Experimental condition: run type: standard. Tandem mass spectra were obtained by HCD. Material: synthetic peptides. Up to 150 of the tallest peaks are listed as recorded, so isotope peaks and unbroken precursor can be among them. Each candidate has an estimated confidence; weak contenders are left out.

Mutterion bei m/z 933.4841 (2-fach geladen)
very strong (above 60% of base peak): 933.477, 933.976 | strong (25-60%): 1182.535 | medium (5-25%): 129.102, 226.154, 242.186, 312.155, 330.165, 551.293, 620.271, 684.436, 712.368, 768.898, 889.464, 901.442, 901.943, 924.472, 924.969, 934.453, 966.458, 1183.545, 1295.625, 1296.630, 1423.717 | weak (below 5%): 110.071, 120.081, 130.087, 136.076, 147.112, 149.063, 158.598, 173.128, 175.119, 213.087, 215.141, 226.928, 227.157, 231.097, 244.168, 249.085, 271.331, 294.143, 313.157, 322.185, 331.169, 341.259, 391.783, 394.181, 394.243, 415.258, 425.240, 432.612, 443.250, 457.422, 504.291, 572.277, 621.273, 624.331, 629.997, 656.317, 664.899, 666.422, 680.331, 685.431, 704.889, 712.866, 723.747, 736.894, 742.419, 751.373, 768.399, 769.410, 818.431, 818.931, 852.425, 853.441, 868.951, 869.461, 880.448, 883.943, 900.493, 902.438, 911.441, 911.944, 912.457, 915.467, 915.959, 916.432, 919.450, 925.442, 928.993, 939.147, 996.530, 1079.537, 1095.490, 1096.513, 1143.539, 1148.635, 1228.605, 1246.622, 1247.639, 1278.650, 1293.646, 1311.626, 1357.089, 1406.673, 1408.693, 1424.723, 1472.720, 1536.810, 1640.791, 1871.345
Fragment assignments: 175.119 (y1) | 322.185 (y2) | 551.293 (y5) | 680.331 (y6) | 751.373 (y7) | 852.425 (y8) | 966.458 (y9) | 1095.490 (y10) | 1182.535 (y11) | 1295.625 (y12) | 1423.717 (y13) | 712.368 (y13++) | 1536.810 (y14) | 768.898 (y14++) | 818.431 (y15++) | 868.951 (y16++) | 231.097 (b2) | 330.165 (b3) | 443.250 (b4) | 684.436 (b6) | 900.493 (b8) | 1406.673 (y13-NH3) | 213.087 (b2-H2O) | 312.155 (b3-H2O) | 425.240 (b4-H2O) | 666.422 (b6-H2O) | 996.530 (b9-H2O) | 415.258 (a4) | 924.472 (prec-H2O++) | 933.477 (prec++) | 242.186 (int. LK) | 120.081 (F immonium) | 313.157 (b3-H2O 13C) | 331.169 (b3 13C) | 712.866 (y13++ 13C) | 818.931 (y15++ 13C) | 924.969 (prec-H2O++ 13C) | 933.976 (prec++ 13C) | 1183.545 (y11 13C) | 1296.630 (y12 13C) | 1424.723 (y13 13C)
Call: ETVLKISENTAEGTAFR
P(correct): 99%
Calculated monoisotopic mass: 1864.9531 Da
Order not shown by the fragments: G13-A15